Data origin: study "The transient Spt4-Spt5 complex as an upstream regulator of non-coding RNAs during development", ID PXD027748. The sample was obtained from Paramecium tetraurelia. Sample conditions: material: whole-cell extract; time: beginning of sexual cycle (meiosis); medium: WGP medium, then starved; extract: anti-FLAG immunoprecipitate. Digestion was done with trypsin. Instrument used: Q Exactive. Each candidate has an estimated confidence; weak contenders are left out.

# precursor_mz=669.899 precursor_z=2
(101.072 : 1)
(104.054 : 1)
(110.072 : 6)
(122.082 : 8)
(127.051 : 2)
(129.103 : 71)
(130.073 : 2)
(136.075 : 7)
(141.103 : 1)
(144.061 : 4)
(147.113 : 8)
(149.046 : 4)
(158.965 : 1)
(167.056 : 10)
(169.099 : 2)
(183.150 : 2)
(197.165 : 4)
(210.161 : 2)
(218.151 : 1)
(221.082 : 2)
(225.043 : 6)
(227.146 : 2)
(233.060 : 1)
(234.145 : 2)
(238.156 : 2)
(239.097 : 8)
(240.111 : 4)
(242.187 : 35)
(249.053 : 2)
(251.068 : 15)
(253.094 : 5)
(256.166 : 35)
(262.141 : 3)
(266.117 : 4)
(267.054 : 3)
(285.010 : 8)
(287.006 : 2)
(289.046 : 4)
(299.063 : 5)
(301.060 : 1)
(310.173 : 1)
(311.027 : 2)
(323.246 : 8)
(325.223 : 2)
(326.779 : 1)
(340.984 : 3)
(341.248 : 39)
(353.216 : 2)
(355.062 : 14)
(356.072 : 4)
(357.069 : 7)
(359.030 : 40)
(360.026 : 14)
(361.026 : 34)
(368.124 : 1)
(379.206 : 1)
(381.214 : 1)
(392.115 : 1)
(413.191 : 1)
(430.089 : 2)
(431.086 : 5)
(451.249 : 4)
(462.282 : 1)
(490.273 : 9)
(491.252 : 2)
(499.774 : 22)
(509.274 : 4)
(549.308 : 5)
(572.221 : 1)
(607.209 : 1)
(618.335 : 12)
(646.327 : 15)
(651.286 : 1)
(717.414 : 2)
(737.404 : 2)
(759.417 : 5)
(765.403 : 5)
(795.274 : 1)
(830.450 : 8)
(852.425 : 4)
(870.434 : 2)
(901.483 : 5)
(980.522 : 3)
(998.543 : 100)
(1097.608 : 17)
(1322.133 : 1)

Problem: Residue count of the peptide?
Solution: 12 residues.

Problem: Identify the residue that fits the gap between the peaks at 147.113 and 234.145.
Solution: A residue mass of 87.032, that of serine (S), matches the observed gap of 87.032.

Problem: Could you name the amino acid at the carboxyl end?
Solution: That is lysine (K).

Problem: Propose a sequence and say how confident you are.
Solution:
* IKVPAAIHQFSK (99%)

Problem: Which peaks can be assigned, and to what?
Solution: 101.072 (imm Q), 110.072 (imm H), 129.103 (y1-H2O), 147.113 (y1), 234.145 (y2), 242.187 (b2), 256.166 (internal AAI), 323.246 (b3-H2O), 325.223 (internal KVP), 353.216 (internal PAAI), 379.206 (internal IHQ), 381.214 (y3), 413.191 (internal HQF), 451.249 (y8^2+), 499.774 (y9^2+), 509.274 (y4), 549.308 (y10^2+), 618.335 (internal PAAIHQ), 646.327 (y5), 759.417 (y6), 830.450 (y7), 901.483 (y8), 980.522 (y9-H2O), 998.543 (y9), 1097.608 (y10)

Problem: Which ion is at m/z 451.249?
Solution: Ion y8^2+ is the peak at m/z 451.249: the last 8 residues (AAIHQFSK), charge 2+.

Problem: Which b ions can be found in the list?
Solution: b2.

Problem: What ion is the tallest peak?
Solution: The m/z 998.543 peak is y9, meaning the last 9 residues (PAAIHQFSK), charge 1+.

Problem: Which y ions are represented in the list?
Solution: y1, y2, y3, y4, y5, y6, y7, y8, y9 and y10.